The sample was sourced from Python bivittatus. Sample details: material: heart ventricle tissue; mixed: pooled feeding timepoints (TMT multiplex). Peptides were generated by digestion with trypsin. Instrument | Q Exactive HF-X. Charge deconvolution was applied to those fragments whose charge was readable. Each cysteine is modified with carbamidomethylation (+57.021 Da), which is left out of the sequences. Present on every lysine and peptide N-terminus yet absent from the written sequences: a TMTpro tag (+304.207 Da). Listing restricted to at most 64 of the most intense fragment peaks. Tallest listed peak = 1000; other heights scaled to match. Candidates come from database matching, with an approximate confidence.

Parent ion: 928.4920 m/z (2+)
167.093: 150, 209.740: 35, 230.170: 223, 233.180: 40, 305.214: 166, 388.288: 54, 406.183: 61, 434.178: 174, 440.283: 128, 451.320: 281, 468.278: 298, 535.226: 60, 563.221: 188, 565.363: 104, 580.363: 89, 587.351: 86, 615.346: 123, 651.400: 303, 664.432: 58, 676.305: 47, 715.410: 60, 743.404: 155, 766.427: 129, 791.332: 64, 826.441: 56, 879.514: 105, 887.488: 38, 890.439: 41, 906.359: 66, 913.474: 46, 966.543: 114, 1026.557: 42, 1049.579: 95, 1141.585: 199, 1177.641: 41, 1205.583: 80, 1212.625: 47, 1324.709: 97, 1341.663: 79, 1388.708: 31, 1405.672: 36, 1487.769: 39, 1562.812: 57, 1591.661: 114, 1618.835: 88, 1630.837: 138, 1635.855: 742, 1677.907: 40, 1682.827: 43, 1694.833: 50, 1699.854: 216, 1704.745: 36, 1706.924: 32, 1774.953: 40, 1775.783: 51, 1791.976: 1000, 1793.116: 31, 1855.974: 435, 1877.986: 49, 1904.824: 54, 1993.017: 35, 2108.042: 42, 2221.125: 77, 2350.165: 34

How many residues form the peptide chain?
It has 10 residues.

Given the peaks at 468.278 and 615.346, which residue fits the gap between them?
With a residue mass of 147.068, phenylalanine (F) matches the gap of 147.068.

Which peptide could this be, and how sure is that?
YFQM(+15.99)SLDAEK
Est. probability: 0.99

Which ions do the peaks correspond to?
{"305.21": "whole tag", "440.28": "a1", "451.32": "y1", "468.28": "b1", "580.36": "y2", "587.35": "a2", "615.35": "b2", "651.40": "y3", "715.41": "a3", "743.40": "b3", "766.43": "y4", "826.44": "b4-CH4SO", "879.51": "y5", "890.44": "b4", "913.47": "b5-CH4SO", "966.54": "y6", "1026.56": "b6-CH4SO", "1049.58": "y7-CH4SO", "1141.59": "b7-CH4SO", "1177.64": "y8-CH4SO", "1205.58": "b7", "1212.63": "b8-CH4SO", "1324.71": "y9-CH4SO", "1341.66": "b9-CH4SO", "1388.71": "y9", "1405.67": "b9", "1855.97": "precursor"}